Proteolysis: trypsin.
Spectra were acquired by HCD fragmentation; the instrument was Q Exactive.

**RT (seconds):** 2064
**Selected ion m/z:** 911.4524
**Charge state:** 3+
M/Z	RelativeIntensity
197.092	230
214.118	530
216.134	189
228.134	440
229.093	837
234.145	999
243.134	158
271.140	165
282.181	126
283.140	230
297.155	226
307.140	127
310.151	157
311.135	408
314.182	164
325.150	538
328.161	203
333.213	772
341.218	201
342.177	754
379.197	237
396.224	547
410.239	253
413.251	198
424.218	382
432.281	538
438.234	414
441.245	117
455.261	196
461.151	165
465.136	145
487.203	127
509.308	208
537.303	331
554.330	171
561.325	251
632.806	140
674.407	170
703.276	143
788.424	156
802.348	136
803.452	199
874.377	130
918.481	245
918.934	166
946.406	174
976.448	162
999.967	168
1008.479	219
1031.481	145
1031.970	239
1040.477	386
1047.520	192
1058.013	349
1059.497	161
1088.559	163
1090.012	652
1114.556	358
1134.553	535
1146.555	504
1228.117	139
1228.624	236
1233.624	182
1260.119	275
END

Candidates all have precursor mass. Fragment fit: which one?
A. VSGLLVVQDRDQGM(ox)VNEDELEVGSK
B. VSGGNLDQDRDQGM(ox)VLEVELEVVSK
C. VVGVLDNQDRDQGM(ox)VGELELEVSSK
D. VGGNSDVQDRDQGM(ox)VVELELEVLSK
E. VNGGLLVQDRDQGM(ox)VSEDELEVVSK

The answer is E. Matching the b and y ions to the spectrum gives 1 for A, 7 for B, 1 for C, 4 for D and 21 for E.

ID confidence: 99%
Labelled peaks: 234.145 (y(2)), 333.213 (y(3)), 432.281 (y(4)), 561.325 (y(5)), 674.407 (y(6)), 803.452 (y(7)), 918.481 (y(8)), 1047.520 (y(9)), 1134.553 (y(10)), 1233.624 (y(11)), 918.934 (y(16)(2+)), 976.448 (y(17)(2+)), 1040.477 (y(18)(2+)), 1090.012 (y(19)(2+)), 1146.555 (y(20)(2+)), 1260.119 (y(23)(2+)), 214.118 (b(2)), 271.140 (b(3)), 328.161 (b(4)), 441.245 (b(5)), 554.330 (b(6)), 216.134 (y(2)-H2O), 1008.479 (y(18)-CH4SO(2+)), 1031.481 (y(18)-H2O(2+)), 1031.970 (y(18)-NH3(2+)), 1058.013 (y(19)-CH4SO(2+)), 1114.556 (y(20)-CH4SO(2+)), 1228.117 (y(23)-CH4SO(2+)), 197.092 (b(2)-NH3), 310.151 (b(4)-H2O), 311.135 (b(4)-NH3), 424.218 (b(5)-NH3), 537.303 (b(6)-NH3), 413.251 (a(5)), 228.134 (internal VQ), 229.093 (internal NGG), 243.134 (internal EL), 341.218 (internal LVQ), 342.177 (internal NGGL), 461.151 (internal SEDE), 487.203 (internal EDEL), 1228.624 (y(23)-CH4SO(2+) M+1)